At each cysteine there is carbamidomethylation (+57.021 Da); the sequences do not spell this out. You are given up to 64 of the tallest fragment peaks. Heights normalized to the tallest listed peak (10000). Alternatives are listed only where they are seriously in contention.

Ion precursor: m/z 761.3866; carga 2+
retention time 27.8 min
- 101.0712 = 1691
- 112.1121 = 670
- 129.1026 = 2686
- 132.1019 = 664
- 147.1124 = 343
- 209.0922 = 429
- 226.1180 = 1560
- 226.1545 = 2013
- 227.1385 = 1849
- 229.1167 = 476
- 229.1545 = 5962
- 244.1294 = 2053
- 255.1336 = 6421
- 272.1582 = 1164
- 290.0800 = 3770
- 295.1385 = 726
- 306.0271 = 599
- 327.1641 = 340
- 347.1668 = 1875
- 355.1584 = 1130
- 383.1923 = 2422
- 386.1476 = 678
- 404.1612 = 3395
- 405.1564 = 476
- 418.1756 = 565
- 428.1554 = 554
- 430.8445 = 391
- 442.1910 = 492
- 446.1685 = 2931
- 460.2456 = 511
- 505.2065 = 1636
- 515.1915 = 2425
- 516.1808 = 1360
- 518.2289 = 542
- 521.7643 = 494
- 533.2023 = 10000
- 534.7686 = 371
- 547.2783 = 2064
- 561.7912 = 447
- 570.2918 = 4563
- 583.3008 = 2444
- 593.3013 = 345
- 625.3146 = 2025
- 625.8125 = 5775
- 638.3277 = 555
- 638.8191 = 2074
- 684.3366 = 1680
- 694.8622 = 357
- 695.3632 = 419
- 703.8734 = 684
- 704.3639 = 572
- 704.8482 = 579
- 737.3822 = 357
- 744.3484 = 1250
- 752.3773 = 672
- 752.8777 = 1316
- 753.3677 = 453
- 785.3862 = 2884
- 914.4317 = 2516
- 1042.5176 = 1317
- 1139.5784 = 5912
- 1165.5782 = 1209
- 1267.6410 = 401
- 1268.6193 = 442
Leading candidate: [Delta:H(2)C(2)]-IDQPKETHSIGRD - 55%
Neutral mass: 1520.759 Da
Fragment assignments: 347.1668 y3, 460.2456 y4, 547.2783 y5, 684.3366 y6, 785.3862 y7, 914.4317 y8, 1042.5176 y9, 521.7643 y9^2, 1139.5784 y10, 570.2918 y10^2, 1267.6410 y11, 255.1336 b2, 383.1923 b3, 737.3822 b6, 694.8622 b12^2, 625.3146 y11-H2O^2, 625.8125 y11-NH3^2, 112.1121 a1, 227.1385 a2, 752.3773 parent-H2O^2, 752.8777 parent-NH3^2, 226.1180 int. QP, 226.1545 int. PK, 593.3013 int. PKETH, 101.0712 imm. Q, 695.3632 b12^2 13C

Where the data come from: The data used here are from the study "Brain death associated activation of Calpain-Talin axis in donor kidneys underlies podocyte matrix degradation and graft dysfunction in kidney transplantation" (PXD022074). In terms of species, the sample is from Homo sapiens. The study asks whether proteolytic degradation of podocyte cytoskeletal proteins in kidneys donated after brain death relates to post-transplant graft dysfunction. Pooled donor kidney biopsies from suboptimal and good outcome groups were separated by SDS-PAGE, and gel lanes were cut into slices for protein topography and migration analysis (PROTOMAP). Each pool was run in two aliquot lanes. Conditions of this sample: run type: fraction series; material: kidney cortex biopsy, pooled; fraction: gel slice 16. Enzyme used for proteolysis: trypsin. The instrument used was Q Exactive HF.